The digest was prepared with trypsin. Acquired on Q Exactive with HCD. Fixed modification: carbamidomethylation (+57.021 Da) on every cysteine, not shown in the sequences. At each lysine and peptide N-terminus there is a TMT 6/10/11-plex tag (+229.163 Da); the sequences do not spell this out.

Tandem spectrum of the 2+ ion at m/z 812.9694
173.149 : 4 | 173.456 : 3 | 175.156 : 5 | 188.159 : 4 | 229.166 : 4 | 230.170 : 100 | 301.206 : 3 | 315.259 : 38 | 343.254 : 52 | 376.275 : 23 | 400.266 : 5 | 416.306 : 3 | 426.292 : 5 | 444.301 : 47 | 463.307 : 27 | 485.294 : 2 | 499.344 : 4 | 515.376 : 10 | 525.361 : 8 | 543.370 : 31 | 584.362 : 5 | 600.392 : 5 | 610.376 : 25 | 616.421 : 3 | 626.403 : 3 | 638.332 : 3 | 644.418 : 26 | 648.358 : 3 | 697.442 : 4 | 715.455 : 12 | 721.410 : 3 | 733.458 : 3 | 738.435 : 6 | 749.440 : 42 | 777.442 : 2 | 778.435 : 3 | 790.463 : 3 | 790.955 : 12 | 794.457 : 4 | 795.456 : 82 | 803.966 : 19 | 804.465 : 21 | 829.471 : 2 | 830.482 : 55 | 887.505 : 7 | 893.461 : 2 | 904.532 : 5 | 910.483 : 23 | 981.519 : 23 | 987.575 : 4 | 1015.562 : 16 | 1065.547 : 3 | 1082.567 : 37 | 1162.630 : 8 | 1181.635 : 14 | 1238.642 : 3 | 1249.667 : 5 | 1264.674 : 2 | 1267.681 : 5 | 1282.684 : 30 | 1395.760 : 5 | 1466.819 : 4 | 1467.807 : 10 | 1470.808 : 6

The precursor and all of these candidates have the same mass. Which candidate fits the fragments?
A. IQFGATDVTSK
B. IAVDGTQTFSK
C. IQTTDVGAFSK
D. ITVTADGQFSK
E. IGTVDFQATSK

Chosen: D (ITVTADGQFSK).

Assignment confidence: 0.99
Fragment assignments: 230.17: tag ion; 795.46: y5; 830.48: b6; 343.25: b1; 444.30: b2; 315.26: a1; 1082.57: y8; 543.37: b3; 1282.68: y10; 463.31: y2; 644.42: b4; 610.38: y3; 376.28: y1; 981.52: y7; 910.48: y6; 804.47: prec-H2O^2 iso1; 803.97: prec-H2O^2; 1015.56: b8; 1181.64: y9; 715.46: b5; 515.38: a3; 1162.63: b9; 525.36: b3-H2O; 887.51: b7; 738.44: y4; 426.29: b2-H2O; 1249.67: b10; 697.44: b5-H2O; 626.40: b4-H2O; 778.44: y5-NH3; 616.42: a4; 416.31: a2; 721.41: y4-NH3; 1065.55: y8-NH3; 893.46: y6-NH3; 1264.67: y10-H2O; 777.44: y5-H2O